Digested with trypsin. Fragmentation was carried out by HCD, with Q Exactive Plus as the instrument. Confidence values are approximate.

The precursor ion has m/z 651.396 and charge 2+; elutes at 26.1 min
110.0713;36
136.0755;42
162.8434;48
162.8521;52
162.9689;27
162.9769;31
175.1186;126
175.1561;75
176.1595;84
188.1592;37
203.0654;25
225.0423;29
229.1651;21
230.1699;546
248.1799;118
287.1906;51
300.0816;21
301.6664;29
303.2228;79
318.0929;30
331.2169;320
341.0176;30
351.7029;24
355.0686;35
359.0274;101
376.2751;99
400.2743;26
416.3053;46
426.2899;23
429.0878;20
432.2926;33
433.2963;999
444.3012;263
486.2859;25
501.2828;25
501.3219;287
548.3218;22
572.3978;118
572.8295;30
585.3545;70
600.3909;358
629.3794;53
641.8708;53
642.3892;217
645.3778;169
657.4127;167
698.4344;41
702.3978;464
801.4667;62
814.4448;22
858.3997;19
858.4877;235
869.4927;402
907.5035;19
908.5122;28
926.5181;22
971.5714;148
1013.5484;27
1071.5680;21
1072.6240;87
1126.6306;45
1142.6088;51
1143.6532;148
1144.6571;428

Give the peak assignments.
376.28	y1
433.30	y2
548.32	y3
645.38	y4
702.40	y5
351.70	y5++
801.47	y6
858.49	y7
971.57	y8
486.29	y8++
331.22	b1
444.30	b2
501.32	b3
600.39	b4
657.41	b5
869.49	b7
926.52	b8
426.29	b2-H2O
303.22	a1
416.31	a2
572.40	a4
642.39	precursor-H2O++
230.17	cleaved tag

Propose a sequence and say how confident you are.
(+229.16)-TLGVGPDGK(+229.16) (99%)